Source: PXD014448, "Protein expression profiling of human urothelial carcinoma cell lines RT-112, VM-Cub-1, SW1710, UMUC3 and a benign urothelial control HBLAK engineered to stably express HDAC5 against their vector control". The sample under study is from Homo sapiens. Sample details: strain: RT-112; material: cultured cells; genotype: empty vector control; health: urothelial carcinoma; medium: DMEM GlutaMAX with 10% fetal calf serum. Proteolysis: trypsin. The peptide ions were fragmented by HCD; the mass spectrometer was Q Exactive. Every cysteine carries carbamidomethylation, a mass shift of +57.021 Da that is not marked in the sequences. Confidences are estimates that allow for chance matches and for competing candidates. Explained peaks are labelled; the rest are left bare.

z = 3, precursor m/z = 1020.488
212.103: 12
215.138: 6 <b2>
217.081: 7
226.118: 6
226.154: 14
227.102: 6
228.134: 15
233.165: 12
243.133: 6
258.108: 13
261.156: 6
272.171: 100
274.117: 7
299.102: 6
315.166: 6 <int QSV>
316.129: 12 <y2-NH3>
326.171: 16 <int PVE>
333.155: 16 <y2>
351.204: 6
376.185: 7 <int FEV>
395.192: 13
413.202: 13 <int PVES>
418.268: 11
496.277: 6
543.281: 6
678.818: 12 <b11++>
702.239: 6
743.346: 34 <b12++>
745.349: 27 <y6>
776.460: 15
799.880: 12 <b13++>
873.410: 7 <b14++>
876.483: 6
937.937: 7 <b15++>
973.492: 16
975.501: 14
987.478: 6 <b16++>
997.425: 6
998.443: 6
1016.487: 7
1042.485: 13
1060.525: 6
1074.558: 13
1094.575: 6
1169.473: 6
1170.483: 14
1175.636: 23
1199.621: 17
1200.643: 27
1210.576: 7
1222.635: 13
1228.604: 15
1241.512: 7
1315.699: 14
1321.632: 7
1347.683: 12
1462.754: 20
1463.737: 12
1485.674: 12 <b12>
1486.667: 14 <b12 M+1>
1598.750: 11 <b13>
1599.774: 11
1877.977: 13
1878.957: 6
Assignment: LTYDHFHQSVQEIFEVNNLPVESWQ, probability 90%
Calculated monoisotopic mass: 3058.4461 Da; Matched intensity: 27%; Bond coverage: 9 of 24; Observed mass: 3058.442 Da; Residues the ladder does not order: L1-T2, Y3-Q11, N17-L19, P20-S23, W24-Q25